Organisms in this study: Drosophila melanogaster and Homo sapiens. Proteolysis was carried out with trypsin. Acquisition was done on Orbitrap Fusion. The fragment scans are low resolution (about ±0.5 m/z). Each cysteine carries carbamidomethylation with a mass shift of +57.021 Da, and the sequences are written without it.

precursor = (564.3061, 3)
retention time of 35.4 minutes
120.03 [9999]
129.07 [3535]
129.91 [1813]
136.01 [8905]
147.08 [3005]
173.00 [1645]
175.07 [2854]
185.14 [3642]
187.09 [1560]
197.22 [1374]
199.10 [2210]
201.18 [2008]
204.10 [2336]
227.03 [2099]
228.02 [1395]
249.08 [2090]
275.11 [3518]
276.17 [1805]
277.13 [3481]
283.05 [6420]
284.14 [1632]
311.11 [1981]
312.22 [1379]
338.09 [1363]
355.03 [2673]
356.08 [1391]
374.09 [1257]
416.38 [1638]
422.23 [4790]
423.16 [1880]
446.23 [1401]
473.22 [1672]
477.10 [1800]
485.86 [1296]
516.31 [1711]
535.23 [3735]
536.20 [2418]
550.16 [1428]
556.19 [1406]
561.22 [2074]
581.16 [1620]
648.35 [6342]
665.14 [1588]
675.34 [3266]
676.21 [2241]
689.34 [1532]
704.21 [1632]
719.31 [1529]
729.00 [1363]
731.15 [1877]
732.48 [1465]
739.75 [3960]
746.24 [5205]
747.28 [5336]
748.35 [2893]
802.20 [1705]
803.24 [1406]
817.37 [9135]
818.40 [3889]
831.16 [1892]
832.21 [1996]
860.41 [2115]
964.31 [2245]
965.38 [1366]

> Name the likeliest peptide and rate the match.
FEAEPEQLVLIFAGK, very high

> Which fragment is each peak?
F immonium at 120.03, y1-H2O at 129.07, y1 at 147.08, y2-NH3 at 187.09, y2 at 204.10, a2 at 249.08, y3 at 275.11, b2 at 277.13, b7++ at 416.38, y4 at 422.23, y4 isotope at 423.16, b8++ at 473.22, b4 at 477.10, y5 at 535.23, b5-H2O at 556.19, y6 at 648.35

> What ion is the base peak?
The ion F immonium accounts for m/z 120.03: the immonium ion of phenylalanine.

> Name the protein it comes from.
Ubiquilin-like protein (Ubqn, Q9VWD9, Drosophila melanogaster), residues 41 to 55.

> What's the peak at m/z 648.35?
m/z 648.35, ion y6, the last 6 residues (LIFAGK), charge 1+.